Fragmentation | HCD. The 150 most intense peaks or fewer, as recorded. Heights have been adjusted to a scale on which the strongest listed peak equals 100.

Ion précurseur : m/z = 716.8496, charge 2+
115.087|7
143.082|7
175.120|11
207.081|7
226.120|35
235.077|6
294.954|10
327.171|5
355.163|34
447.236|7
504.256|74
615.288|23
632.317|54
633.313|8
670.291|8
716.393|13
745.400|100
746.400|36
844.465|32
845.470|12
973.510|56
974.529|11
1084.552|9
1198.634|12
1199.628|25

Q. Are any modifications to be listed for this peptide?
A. Yes, namely oxidation on M1.

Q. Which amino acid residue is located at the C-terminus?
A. Arginine (R)

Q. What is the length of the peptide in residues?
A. Number of residues: 13.

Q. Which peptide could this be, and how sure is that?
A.
1) M(ox)SPQEVLQGGSQR - very high

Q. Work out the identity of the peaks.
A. y(1) (175.120); y(4) (447.236); y(5) (504.256); y(6) (632.317); y(7) (745.400); y(8) (844.465); y(9) (973.510); y(11) (1198.634); b(2) (235.077); y(6)-NH3 (615.288); y(10)-NH3 (1084.552); b(6)-H2O (670.291); a(2) (207.081); internal PQ (226.120); internal PQE (355.163); y(7) M+1 (746.400); y(8) M+1 (845.470)

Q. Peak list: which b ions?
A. b2.